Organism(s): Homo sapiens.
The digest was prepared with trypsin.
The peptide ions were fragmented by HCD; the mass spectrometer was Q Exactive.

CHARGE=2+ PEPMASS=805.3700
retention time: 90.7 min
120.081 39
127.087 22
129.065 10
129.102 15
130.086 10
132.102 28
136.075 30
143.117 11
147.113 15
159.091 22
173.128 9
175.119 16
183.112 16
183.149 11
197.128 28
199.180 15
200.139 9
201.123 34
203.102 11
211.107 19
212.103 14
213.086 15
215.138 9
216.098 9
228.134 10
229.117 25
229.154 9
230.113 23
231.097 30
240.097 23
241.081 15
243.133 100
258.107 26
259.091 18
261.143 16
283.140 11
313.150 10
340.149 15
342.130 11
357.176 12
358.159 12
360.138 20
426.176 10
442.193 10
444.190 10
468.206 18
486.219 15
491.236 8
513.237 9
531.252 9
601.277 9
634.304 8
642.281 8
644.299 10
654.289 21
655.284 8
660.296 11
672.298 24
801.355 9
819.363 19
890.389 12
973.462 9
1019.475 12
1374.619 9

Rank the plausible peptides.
{"EVEQWFATQTEEL": "99%"}

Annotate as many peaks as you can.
{"243.13": "y2-H2O+", "120.08": "immonium F", "201.12": "a2+", "231.10": "internal TE", "132.10": "y1+", "258.11": "internal EQ", "229.12": "b2+", "672.30": "b5+", "230.11": "internal TQ", "240.10": "internal EQ-H2O", "159.09": "immonium W", "654.29": "b5-H2O+", "360.14": "internal TEE", "211.11": "b2-H2O+", "819.36": "b6+", "259.09": "internal EE", "468.21": "b4-H2O+", "261.14": "y2+", "340.15": "b3-H2O+", "241.08": "internal EE-H2O", "213.09": "internal TE-H2O", "486.22": "b4+", "212.10": "internal TQ-H2O", "358.16": "b3+", "890.39": "b7+", "357.18": "internal VEQ", "342.13": "internal TEE-H2O", "203.10": "internal TE-CO", "644.30": "a5+", "801.36": "b6-H2O+", "601.28": "y5-H2O+", "491.24": "y4+"}

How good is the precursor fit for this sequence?
Expected m/z 805.3727; deviation -3.3 ppm.

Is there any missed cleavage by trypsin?
Count: 0.

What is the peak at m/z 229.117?
The ion b2+ accounts for m/z 229.117: the first 2 residues (EV), charge 1+.